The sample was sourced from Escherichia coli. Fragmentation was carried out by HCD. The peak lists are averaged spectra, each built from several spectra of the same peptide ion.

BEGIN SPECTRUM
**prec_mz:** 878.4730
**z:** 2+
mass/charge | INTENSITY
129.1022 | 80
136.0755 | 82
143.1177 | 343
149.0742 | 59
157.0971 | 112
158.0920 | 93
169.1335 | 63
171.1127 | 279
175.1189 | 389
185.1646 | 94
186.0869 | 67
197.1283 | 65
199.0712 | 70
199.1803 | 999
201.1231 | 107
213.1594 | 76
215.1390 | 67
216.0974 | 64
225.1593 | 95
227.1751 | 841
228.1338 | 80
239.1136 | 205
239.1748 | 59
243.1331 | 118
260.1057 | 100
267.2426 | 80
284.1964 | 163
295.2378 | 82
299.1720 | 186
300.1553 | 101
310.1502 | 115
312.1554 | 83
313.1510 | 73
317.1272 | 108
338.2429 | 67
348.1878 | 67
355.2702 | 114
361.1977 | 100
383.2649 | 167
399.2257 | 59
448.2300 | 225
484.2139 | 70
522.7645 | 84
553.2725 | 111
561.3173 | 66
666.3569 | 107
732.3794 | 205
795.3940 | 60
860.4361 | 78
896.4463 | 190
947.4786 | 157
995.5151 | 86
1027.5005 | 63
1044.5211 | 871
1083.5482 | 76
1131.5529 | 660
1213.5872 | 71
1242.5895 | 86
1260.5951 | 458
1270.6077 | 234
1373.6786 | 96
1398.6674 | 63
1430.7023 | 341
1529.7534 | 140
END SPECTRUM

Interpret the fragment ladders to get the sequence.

Precursor: m/z 878.4730; charge: 2+; neutral mass: 1754.931 Da.

Starting from water plus a proton (19.018), the y series reads from the C-terminus:
y1 175.1189: +156.1011 = R
y2 361.1977: +186.0788 = W
y3 448.2300: +87.0323 = S
y4 561.3173: +113.0873 = L/I
y6 732.3794: +171.0621 = a gap that could be G + N
y7 860.4361: +128.0567 = Q
y9 1044.5211: +184.0850 = a gap that could be P + S
y10 1131.5529: +87.0318 = S
y11 1260.5951: +129.0422 = E
y12 1373.6786: +113.0835 = L/I
y13 1430.7023: +57.0237 = G
End of the y ladder to MH+: 325.24 = a gap (residues unknown)

b series | from N-terminus | start H+ (1.007):
b2 227.1751: +226.1678 = perhaps L/I + L/I
b ion 383.2649: +156.0898 = a gap that could be R, or G + V

Joining the ladders at b 227.1751 and y 1430.7023: 99.07 = V

From these steps alone: [226.1678]VGLES[184.0850]Q[171.0621]LSWR. Mass does not tell L from I, so L stands for either.

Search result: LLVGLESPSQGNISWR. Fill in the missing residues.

226.1678 Da is LL, whose residues add up to 226.168.
184.0850 Da is PS, whose residues add up to 184.085.
171.0621 Da is GN, whose residues add up to 171.064.
Calculated mass 1754.932 Da; observed 1754.931 Da.

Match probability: 99%
Matched peaks:
* 175.12 = y1
* 361.20 = y2
* 448.23 = y3
* 561.32 = y4
* 732.38 = y6
* 860.44 = y7
* 1044.52 = y9
* 522.76 = y9^2+
* 1131.55 = y10
* 1260.60 = y11
* 1373.68 = y12
* 1430.70 = y13
* 227.18 = b2
* 383.26 = b4
* 158.09 = y1-NH3
* 1027.50 = y9-NH3
* 1242.59 = y11-H2O
* 199.18 = a2
* 355.27 = a4
* 129.10 = internal VG-CO
* 143.12 = internal GL-CO
* 157.10 = internal VG
* 171.11 = internal GL
* 185.16 = internal LV-CO
* 186.09 = internal QG
* 201.12 = internal IS
* 213.16 = internal LV
* 215.14 = internal LE-CO
* 216.10 = internal SQ
* 228.13 = internal NI
* 243.13 = internal LE
* 300.16 = internal GLE
* 313.15 = internal PSQ
* 399.23 = internal VGLE
* 484.21 = internal PSQGN